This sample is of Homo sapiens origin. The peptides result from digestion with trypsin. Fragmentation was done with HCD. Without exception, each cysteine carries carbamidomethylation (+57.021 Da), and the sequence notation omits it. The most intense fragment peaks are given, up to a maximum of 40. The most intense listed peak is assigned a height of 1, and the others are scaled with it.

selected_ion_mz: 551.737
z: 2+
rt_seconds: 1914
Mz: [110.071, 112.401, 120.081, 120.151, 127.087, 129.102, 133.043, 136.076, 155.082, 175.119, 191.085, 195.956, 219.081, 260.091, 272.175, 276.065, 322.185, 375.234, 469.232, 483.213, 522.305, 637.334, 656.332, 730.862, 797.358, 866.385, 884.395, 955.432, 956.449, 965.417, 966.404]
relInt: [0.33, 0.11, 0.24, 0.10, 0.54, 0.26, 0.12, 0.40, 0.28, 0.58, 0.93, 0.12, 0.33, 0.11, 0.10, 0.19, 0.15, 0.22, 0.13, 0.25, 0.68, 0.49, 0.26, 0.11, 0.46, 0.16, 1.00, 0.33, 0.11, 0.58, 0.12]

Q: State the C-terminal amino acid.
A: Arginine (R).

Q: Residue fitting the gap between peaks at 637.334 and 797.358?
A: A residue mass of 160.031, that of cysteine (C) with carbamidomethylation, matches the observed gap of 160.024.

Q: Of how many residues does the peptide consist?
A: The peptide is 9 residues long.

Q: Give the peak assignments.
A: 175.12 [y1 +R] | 375.23 [y3 +SI] | 522.31 [y4 +F] | 637.33 [y5 +D] | 797.36 [y6 +C] | 884.40 [y7 +S] | 955.43 [y8 +A] | 219.08 [b2 +M[Oxidation]A] | 866.39 [y7-H2O] | 155.08 [b2-CH4SO] | 191.09 [a2] | 276.07 [int(CD)] | 120.08 [immonium F] | 133.04 [immonium C(cam)]

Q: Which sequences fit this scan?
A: M[Oxidation]ASCDFSIR
Est. probability: 0.99

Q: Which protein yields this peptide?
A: Lysosomal acid glucosylceramidase (GBA1, P04062), residues 162 to 170.

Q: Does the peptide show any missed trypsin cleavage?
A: No missed sites.

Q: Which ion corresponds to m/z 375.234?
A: m/z 375.234 corresponds to y3, i.e. the last 3 residues (SIR), charge 1+.

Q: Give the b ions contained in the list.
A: b2.